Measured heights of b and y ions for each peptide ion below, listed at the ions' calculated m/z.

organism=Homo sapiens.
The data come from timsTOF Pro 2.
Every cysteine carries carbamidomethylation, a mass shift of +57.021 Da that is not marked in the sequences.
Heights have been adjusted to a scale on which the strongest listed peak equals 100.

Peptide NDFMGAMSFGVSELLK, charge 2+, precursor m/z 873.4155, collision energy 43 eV
377.1456	70	b3+
508.1860	47	b4+
565.2075	100	b5+
589.3555	92	y5+
636.2446	89	b6+
745.4454	66	y7+
767.2851	96	b7+
892.5139	49	y8+
979.5459	56	y9+
1110.5863	48	y10+
1157.4755	35	b11+
1181.6234	36	y11+
1238.6449	51	y12+
1369.6854	47	y13+

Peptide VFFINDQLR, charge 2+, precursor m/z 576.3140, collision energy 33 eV
247.1441	32	b2+
394.2125	56	b3+
416.2616	45	y3+
531.2885	37	y4+
645.3315	61	y5+
758.4155	90	y6+
905.4839	100	y7+
1052.5524	27	y8+

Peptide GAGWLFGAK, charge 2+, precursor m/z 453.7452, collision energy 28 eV
275.1714	31	y3+
372.1666	18	b4+
422.2398	69	y4+
485.2507	27	b5+
535.3239	62	y5+
632.3191	18	b6+
721.4032	38	y6+
778.4246	100	y7+

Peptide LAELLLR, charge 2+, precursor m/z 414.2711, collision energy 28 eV
288.2030	56	y2+
314.1711	44	b3+
427.2551	44	b4+
514.3712	62	y4+
643.4138	58	y5+
714.4509	100	y6+

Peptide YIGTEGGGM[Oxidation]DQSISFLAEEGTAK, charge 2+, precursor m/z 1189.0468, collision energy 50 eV
505.2617	100	y5+
634.3043	68	y6+
705.3414	83	y7+
882.3662	85	b9+
1052.5259	45	y10+
1165.6100	41	y11+
1212.4838	89	b12+

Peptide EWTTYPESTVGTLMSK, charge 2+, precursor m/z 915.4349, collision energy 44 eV
478.2694	48	y4+
579.3171	56	y5+
636.3385	36	y6+
681.2878	67	b5+
735.4069	66	y7+
778.3406	18	b6+
1052.5293	46	y10+
1149.5820	100	y11+
1312.6454	51	y12+

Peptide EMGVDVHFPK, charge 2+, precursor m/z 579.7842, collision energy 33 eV
244.1656	51	y2+
318.1118	56	b3+
391.2340	49	y3+
417.1802	11	b4+
528.2929	52	y4+
627.3613	54	y5+
742.3882	63	y6+
768.3345	25	b7+
841.4567	35	y7+
898.4781	100	y8+
915.4029	31	b8+
1012.4557	11	b9+
1029.5186	9	y9+

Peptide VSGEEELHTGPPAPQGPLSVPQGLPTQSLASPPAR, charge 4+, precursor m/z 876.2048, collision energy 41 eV
440.2616	41	y4+
514.2802	55	y10++
527.2936	39	y5+
562.8066	86	y11++
598.3307	100	y6+
619.3486	86	y12++
631.2570	37	b6+
647.8593	43	y13++
711.4148	35	y7+
765.3652	66	b15++
793.8759	46	b16++
798.4468	36	y8+
881.4000	36	b8+
898.9443	62	b18++
926.5054	26	y9+
958.5336	71	y19++
982.4476	53	b9+
987.0444	46	y20++
1039.4691	34	b10+
1124.6058	14	y11+
1189.6030	49	b24++
1304.6117	42	b13+
1519.8228	37	y15+
1529.7230	51	b15+

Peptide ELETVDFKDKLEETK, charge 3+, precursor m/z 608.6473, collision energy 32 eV
243.1339	42	b2+
372.1765	30	b3+
377.2031	48	y3+
431.7295	33	y7++
473.2242	46	b4+
495.7769	85	y8++
506.2457	58	y4+
569.3112	42	y9++
572.2926	8	b5+
603.3061	57	b10++
619.3297	23	y5+
626.8246	43	y10++
676.3588	39	y11++
726.8827	100	y12++
747.4247	25	y6+
791.4039	29	y13++
834.3880	53	b7+
847.9460	33	y14++
862.4517	38	y7+
990.5466	19	y8+
1137.6150	34	y9+
1205.6049	32	b10+